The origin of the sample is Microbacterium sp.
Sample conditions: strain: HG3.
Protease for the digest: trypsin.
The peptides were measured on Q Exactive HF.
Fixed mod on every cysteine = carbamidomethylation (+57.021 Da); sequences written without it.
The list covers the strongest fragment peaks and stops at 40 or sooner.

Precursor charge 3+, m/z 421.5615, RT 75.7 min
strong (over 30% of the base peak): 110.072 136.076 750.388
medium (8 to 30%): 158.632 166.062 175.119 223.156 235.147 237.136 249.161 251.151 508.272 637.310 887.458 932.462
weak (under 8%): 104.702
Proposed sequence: LYVHLEWFR
Conf.: 0.99
Monoisotopic mass: 1261.6608 Da
Matched intensity: 85%
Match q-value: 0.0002
Neutral mass: 1261.663 Da
Residues whose order the peaks leave open: L1-V3, W7-F8
Labelled peaks: 110.072 immonium H | 136.076 immonium Y | 175.119 y1 | 223.156 int. HL-CO | 237.136 int. VH | 249.161 a2 | 251.151 int. HL | 508.272 y3 | 637.310 y4 | 750.388 y5 | 887.458 y6